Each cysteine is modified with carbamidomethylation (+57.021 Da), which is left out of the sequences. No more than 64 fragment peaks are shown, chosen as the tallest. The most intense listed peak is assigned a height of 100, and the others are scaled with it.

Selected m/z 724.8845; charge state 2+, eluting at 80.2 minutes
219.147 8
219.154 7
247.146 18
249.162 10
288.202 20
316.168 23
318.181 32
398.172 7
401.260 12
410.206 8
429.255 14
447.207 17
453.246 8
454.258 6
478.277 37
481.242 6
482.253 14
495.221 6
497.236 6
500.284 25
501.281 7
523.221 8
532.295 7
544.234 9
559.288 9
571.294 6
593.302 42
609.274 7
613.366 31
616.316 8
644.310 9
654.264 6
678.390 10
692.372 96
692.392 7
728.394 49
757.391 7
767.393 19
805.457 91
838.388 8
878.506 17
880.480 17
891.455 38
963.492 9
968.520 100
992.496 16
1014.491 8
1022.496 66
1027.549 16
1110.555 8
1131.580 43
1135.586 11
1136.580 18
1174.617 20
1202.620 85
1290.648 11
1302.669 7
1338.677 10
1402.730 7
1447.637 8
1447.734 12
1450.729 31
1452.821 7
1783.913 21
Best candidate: FVAYYIVDGFVR [99%]
Mods: none; Elemental formula: C72H101N15O17; Precursor mass error: +3.1 ppm; Cleavages seen: 7 of 11; Precursor neutral mass: 1447.754 Da; Order taken from the database: F1-V2, G9-R12
Ions assigned:
a2	219.147
b2	247.146
b3	318.181
internal AYY	398.172
a4	453.246
y4	478.277
b4	481.242
internal VAYY	497.236
y5	593.302
a5	616.316
b5	644.310
y6	692.372
b6	757.391
y7	805.457
y8	968.520
y9	1131.580
y10	1202.620

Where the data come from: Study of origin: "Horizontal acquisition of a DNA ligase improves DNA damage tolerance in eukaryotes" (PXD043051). Sample from Adineta vaga. Experimental condition: material: whole animal soluble protein extract. Enzymatic digestion was performed using trypsin. Measurements were performed with timsTOF Pro as the instrument.